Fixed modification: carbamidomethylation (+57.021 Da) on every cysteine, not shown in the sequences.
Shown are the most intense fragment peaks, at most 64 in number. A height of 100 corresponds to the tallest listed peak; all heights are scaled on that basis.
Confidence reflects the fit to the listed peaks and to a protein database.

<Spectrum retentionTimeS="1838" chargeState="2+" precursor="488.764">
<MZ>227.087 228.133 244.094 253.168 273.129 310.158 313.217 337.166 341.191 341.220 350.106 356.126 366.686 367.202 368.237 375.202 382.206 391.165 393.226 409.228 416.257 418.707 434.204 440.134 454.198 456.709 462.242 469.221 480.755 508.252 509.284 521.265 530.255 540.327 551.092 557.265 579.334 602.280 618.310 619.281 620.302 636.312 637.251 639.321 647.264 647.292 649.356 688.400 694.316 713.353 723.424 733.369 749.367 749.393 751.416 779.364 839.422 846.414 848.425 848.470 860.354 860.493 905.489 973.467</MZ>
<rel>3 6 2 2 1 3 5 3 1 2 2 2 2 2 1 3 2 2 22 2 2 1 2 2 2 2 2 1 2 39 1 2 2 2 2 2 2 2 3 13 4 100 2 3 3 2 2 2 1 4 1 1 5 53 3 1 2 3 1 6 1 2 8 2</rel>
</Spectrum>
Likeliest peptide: AGVIQDFAR (firm, 99%)
Bond coverage: 6 of 8; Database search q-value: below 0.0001; Protein match: Regulator of CtrA degradation RcdA (rcdA, A0A0H3CD07)
Ions assigned:
m/z 228.133: b3
m/z 244.094: int(QD)
m/z 341.220: b4
m/z 366.686: y6-NH3^2
m/z 375.202: y6^2
m/z 391.165: int(QDF)
m/z 393.226: y3
m/z 508.252: y4
m/z 618.310: y5-H2O
m/z 619.281: y5-NH3
m/z 636.312: y5
m/z 713.353: b7-H2O
m/z 749.393: y6
m/z 848.470: y7
m/z 905.489: y8

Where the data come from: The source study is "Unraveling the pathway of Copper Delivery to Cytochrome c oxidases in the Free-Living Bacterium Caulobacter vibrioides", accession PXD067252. Source organism: Caulobacter vibrioides NA1000. Conditions of this sample: strain: NA1000; material: whole cells. The sample was digested using trypsin. Which instrument? timsTOF Pro.